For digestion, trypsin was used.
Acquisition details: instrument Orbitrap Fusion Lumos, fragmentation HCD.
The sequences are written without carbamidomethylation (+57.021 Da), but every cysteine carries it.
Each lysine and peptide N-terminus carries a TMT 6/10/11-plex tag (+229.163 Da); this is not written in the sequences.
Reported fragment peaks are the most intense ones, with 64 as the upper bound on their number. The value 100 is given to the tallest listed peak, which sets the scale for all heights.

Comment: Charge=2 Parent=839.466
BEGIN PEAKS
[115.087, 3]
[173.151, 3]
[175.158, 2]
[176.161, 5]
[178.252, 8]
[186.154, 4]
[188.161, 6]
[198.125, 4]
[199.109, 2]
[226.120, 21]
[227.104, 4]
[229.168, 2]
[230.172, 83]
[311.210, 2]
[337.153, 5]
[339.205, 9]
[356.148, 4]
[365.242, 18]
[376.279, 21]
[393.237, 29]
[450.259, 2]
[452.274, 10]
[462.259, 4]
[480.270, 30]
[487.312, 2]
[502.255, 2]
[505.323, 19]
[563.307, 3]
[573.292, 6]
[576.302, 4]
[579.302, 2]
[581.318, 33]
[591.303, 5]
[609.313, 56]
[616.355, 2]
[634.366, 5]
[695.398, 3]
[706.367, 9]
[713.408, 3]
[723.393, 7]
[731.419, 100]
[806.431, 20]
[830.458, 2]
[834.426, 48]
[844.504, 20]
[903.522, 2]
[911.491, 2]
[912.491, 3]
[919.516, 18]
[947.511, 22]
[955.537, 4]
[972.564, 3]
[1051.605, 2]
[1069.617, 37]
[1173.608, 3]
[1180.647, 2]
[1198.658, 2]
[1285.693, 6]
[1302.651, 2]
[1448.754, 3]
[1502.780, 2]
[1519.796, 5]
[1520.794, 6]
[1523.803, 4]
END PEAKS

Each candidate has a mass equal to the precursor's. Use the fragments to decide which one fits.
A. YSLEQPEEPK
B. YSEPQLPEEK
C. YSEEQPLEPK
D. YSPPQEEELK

B - YSEPQLPEEK.

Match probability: 0.99
Fragment assignments: internal PQ-CO = 198.125 | internal EP-CO = 199.109 | internal PQ = 226.120 | internal EP = 227.104 | tag ion = 230.172 | internal PQL = 339.205 | internal PEE = 356.148 | a1 = 365.242 | y1 = 376.279 | b1 = 393.237 | a2 = 452.274 | b2-H2O = 462.259 | b2 = 480.270 | y2-H2O = 487.312 | y2 = 505.323 | a3 = 581.318 | b3-H2O = 591.303 | b3 = 609.313 | y3-H2O = 616.355 | y3 = 634.366 | b4 = 706.367 | y4-H2O = 713.408 | y4 = 731.419 | a5 = 806.431 | p-H2O++ = 830.458 | b5 = 834.426 | y5 = 844.504 | a6 = 919.516 | b6 = 947.511 | y6-NH3 = 955.537 | y6 = 972.564 | y7-H2O = 1051.605 | y7 = 1069.617 | b8 = 1173.608 | y8-H2O = 1180.647 | y8 = 1198.658 | y9 = 1285.693 | b9 = 1302.651